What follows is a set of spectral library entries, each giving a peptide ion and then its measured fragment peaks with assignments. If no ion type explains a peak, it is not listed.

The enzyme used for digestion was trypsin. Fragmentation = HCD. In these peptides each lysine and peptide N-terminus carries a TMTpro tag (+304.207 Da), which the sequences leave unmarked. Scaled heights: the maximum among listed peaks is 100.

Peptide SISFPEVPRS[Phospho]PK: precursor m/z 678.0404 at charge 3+
645.382:100.0 (p-H3PO4 3+) | 548.372:71.2 (y2) | 693.887:37.1 (b10-H3PO4 2+) |
451.319:32.3 (y1) | 965.524:20.9 (b6) | 739.429:19.9 (b4) |
305.214:14.0 (cleaved tag) | 1064.592:11.6 (b7) | 392.246:10.4 (b1) |
672.038:9.6 (p-H2O 3+) | 592.361:9.0 (b3) | 485.311:8.9 (y6-H3PO4 2+) |
484.765:8.8 (y5 2+) | 534.299:7.2 (y6 2+) | 505.329:6.9 (b2) |
1195.707:6.2 (y8-H3PO4) | 742.875:5.9 (b10 2+) | 120.080:5.2 (F immonium) |
274.689:4.9 (y2 2+) | 721.418:4.4 (b4-H2O) | 617.393:4.4 (y3-H3PO4) |
659.878:4.0 (b9 2+ M+1) | 771.950:3.9 (y11-H3PO4 2+) | 711.434:3.8 (a4) |
435.777:3.8 (y5-H3PO4 2+) | 659.377:3.8 (b9 2+)
Confidence: near certain

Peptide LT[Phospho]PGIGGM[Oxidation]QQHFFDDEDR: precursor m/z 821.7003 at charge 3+
501.334:100.0 (b2-H3PO4) | 943.375:66.4 (y7) | 796.308:59.6 (y6) |
1080.434:50.3 (y8) | 175.118:47.8 (y1) | 598.387:42.9 (b3-H3PO4) |
419.187:38.0 (y3) | 534.214:37.8 (y4) | 290.145:28.0 (y2) |
418.297:26.4 (b1) | 900.898:25.6 (y16-CH4SO 2+) | 789.043:23.4 (p-H3PO4 3+) |
305.213:22.6 (cleaved tag) | 110.071:20.4 (H immonium) | 649.241:19.0 (y5) |
1208.491:17.6 (y9) | 540.721:15.4 (y8 2+) | 800.368:14.4 (p-CH4SO 3+) |
768.491:14.2 (b5-H3PO4) | 753.386:14.1 (b4) | 866.468:13.8 (b5) |
1533.628:13.8 (y13-CH4SO) | 932.898:13.6 (y16 2+) | 655.409:12.2 (b4-H3PO4) |
1336.548:10.2 (y10) | 390.303:10.1 (a1) | 1191.469:9.7 (y9-NH3) |
120.080:9.0 (F immonium) | 838.473:8.8 (a5) | 101.071:8.2 (Q immonium)
Confidence: near certain